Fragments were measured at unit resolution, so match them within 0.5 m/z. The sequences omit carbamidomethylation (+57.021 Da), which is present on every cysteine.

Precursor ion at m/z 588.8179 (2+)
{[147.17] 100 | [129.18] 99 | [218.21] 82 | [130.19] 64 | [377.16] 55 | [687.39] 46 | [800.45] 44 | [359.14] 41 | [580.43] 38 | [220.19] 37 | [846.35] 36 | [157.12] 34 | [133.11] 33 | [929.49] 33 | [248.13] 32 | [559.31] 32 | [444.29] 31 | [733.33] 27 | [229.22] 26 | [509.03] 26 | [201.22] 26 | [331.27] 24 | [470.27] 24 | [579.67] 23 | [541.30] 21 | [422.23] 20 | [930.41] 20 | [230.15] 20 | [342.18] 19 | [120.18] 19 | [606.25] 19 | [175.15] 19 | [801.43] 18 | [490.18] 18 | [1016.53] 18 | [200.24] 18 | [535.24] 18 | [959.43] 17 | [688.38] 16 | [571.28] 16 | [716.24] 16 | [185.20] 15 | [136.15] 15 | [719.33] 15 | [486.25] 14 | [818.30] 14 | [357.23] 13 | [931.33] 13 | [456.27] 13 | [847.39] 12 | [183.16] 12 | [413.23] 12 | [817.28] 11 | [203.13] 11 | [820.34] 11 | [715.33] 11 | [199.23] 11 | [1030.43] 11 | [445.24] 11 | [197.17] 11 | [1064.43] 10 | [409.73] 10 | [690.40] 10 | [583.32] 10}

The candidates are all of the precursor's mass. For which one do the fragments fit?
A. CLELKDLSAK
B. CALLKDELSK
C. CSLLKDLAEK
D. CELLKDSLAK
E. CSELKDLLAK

E

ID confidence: 99%
Peak annotations: 129.18 is y1-H2O; 133.11 is a1; 147.17 is y1; 218.21 is y2; 220.19 is a2; 248.13 is b2; 331.27 is y3; 359.14 is b3-H2O; 377.16 is b3; 444.29 is y4; 445.24 is y4 isotope; 490.18 is b4; 509.03 is y9++; 541.30 is y5-H2O; 559.31 is y5; 579.67 is p-H2O++; 687.39 is y6; 688.38 is y6 isotope; 715.33 is b6-H2O; 716.24 is b6-NH3; 733.33 is b6; 800.45 is y7; 801.43 is y7 isotope; 846.35 is b7; 847.39 is b7 isotope; 929.49 is y8; 930.41 is y8 isotope; 959.43 is b8; 1016.53 is y9; 1030.43 is b9